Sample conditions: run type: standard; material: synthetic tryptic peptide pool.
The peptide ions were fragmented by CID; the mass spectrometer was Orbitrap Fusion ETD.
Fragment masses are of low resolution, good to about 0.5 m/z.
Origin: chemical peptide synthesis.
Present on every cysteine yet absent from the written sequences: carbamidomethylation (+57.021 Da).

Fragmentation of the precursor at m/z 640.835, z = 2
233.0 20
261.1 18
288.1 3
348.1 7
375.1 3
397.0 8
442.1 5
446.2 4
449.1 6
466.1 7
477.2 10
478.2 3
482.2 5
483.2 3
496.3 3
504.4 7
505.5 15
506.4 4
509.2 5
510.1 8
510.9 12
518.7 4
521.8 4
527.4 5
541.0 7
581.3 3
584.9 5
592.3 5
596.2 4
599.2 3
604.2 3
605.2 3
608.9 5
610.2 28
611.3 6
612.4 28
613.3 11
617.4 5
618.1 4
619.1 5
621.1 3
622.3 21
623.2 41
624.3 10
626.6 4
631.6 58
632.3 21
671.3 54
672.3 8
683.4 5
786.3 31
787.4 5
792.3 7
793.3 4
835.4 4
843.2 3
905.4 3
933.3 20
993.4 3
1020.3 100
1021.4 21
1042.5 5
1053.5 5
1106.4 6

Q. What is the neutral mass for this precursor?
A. 1279.655 Da. Working: subtract the proton mass 1.00728 from the m/z, then multiply by 2.

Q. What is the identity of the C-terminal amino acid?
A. R = arginine.

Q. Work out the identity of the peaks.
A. 288.1 = y2+ +LR, 446.2 = y4+ +SA, 671.3 = y6+ +PQ, 786.3 = y7+ +D, 933.3 = y8+ +F, 1020.3 = y9+ +S, 510.9 = y9++, 261.1 = b2+ +FI, 348.1 = b3+ +S, 610.2 = b5+ +FD, 835.4 = b7+ +PQ, 993.4 = b9+ +SA, 1106.4 = b10+ +L, 477.2 = b4-H2O+, 233.0 = a2+, 631.6 = p-H2O++, 611.3 = b5+ isotope, 672.3 = y6+ isotope, 787.4 = y7+ isotope, 1021.4 = y9+ isotope

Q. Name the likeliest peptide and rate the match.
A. FISFDPQSALR 0.99

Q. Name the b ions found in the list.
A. b2, b3, b5, b7, b9 and b10.

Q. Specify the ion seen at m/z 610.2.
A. The peak at m/z 610.2 belongs to b5+, i.e. the first 5 residues (FISFD), charge 1+.